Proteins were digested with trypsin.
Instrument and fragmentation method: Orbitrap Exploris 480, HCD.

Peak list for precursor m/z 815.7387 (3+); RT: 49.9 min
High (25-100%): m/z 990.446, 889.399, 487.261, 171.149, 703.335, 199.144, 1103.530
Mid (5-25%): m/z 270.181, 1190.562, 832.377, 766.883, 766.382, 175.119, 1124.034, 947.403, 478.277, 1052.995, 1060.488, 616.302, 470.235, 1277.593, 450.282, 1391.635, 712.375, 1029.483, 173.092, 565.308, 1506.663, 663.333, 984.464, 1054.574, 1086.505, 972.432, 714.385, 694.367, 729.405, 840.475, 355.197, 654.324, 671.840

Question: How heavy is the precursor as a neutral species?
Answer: 2444.194 Da = 3 × (m/z − 1.00728).

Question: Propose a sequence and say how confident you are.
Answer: VVAAHSFKVDNSSLTGESEPQSR (99%)

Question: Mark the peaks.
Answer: y1 = 175.12, y4 = 487.26, y5 = 616.30, y6 = 703.34, y7 = 832.38, y8 = 889.40, y9 = 990.45, y10 = 1103.53, y11 = 1190.56, y12 = 1277.59, y13 = 1391.64, y14 = 1506.66, y18^2 = 984.46, y19^2 = 1053.00, y21^2 = 1124.03, b2 = 199.14, b3 = 270.18, b5 = 478.28, b6 = 565.31, b7 = 712.38, b8 = 840.48, b10 = 1054.57, b13^2 = 671.84, y4-NH3 = 470.24, y9-H2O = 972.43, y10-NH3 = 1086.51, b7-H2O = 694.37, a2 = 171.15, a5 = 450.28

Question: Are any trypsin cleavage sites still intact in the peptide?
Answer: 1, namely after K8.

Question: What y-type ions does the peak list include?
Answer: y1, y4, y5, y6, y7, y8, y9, y10, y11, y12, y13, y14, y18, y19 and y21.

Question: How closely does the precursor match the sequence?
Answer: The calculated m/z is 815.7383, so the error is +0.4 ppm.

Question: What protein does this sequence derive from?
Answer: Sodium/potassium-transporting ATPase subunit alpha (A4LAB2, Doryteuthis pealeii), residues 210 to 232.